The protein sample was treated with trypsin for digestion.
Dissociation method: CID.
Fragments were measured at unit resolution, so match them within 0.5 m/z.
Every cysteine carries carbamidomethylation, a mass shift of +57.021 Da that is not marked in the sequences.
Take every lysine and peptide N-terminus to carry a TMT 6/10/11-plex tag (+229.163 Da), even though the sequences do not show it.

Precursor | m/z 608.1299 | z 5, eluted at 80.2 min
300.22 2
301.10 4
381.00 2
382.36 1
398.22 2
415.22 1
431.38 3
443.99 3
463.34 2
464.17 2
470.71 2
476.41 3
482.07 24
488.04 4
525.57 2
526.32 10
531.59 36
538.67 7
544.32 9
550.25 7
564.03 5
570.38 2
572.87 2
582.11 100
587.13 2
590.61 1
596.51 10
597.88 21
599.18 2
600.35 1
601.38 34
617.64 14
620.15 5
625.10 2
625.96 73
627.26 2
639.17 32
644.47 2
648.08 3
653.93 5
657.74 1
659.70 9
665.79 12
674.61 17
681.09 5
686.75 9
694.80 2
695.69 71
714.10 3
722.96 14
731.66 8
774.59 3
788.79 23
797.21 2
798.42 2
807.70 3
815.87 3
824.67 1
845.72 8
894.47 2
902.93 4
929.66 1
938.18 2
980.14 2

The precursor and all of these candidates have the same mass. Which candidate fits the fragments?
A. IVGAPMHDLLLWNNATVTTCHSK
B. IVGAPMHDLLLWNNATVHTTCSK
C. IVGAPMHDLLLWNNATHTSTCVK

Choose A, IVGAPMHDLLLWNNATVTTCHSK.

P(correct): 0.99
Annotated peaks:
y5(2+)	431.38
y6(2+) or y11-18(3+)	482.07
y7(2+)	531.59
b4	570.38
y9(2+)	617.64
b10(2+)	639.17
y10(2+)	674.61
b11(2+)	695.69
y11(2+)	731.66
b12(2+)	788.79
b13(2+)	845.72